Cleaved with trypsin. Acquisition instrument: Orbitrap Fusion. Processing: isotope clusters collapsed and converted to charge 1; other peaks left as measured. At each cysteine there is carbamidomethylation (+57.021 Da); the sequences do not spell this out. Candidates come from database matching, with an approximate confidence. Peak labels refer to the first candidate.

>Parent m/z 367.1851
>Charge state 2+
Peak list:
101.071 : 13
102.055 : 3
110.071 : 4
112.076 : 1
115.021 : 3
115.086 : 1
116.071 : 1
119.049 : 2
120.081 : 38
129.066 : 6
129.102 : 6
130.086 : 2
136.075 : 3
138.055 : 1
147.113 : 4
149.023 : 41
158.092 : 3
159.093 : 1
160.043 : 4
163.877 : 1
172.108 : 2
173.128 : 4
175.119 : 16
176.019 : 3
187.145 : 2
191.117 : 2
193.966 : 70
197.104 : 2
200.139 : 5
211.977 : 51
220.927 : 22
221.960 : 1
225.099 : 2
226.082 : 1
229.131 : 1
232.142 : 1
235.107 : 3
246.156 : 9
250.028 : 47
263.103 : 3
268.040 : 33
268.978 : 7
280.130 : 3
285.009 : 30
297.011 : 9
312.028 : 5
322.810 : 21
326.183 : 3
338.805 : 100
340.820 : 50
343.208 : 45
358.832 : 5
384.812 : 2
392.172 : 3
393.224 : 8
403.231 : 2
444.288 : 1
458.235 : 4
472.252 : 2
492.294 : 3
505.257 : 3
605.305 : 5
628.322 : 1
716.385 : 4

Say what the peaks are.
mz,ion
175.119,y1 +R
246.156,y2 +A
343.208,y3 +P
458.235,y4 +D
605.305,y5 +F
129.066,b2 +GA
158.092,y1-NH3
229.131,y2-NH3
326.183,y3-NH3
101.071,a2
120.081,immonium F

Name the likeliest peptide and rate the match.
1. GAFDPAR, 98%

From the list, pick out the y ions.
y1, y2, y3, y4 and y5.

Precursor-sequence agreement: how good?
Computed m/z 367.1850, giving +0.2 ppm error.

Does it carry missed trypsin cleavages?
It has none.

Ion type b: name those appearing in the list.
b2.